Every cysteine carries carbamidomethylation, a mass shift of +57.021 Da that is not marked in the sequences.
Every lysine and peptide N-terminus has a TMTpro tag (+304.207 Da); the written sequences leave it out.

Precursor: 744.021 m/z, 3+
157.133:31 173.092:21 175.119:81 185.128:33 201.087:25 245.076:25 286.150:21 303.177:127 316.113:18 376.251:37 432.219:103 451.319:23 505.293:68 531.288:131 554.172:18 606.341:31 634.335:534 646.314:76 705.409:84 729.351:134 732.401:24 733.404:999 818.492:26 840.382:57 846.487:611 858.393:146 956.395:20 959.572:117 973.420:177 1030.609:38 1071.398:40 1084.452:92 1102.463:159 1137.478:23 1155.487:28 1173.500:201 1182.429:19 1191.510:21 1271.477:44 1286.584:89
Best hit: AEEVILAEDET(ph)DVEQR [confident, 99%]
PTMs: phosphorylation on T11 | Explained intensity: 93% | Taxon: Rattus norvegicus | Measured neutral mass: 2229.041 Da
Fragment annotation: int(LA-CO) = 157.133, int(AE-CO) = 173.092, y1 = 175.119, int(LA) = 185.128, int(AE) = 201.087, int(ED) = 245.076, y2-NH3 = 286.150, y2 = 303.177, int(AED) = 316.113, b1 = 376.251, y3 = 432.219, b2 = 505.293, y4 = 531.288, a3 = 606.341, b3 = 634.335, y5 = 646.314, a4 = 705.409, y6-H3PO4 = 729.351, b4 = 733.404, a5 = 818.492, b5 = 846.487, y7-H3PO4 = 858.393, b6 = 959.572, y8-H3PO4 = 973.420, b7 = 1030.609, y8 = 1071.398, y9-H3PO4 = 1102.463, y10-H3PO4 = 1173.500, y9-H2O = 1182.429, y10 = 1271.477, y11-H3PO4 = 1286.584

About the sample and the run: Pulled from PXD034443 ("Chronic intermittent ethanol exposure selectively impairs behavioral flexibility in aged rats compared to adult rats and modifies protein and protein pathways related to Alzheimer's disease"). Derived from Rattus norvegicus. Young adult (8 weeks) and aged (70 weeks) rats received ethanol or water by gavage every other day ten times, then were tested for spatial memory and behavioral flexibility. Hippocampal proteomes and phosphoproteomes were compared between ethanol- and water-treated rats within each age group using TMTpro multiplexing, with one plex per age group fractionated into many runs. The sample: material: hippocampus; time: young adult (8 weeks old at start); extract: phosphopeptide enrichment; tmt mix: ethanol gavage and water gavage rats; fraction: 3. Digestion of the proteins employed trypsin. Instrument for these spectra: Q Exactive HF.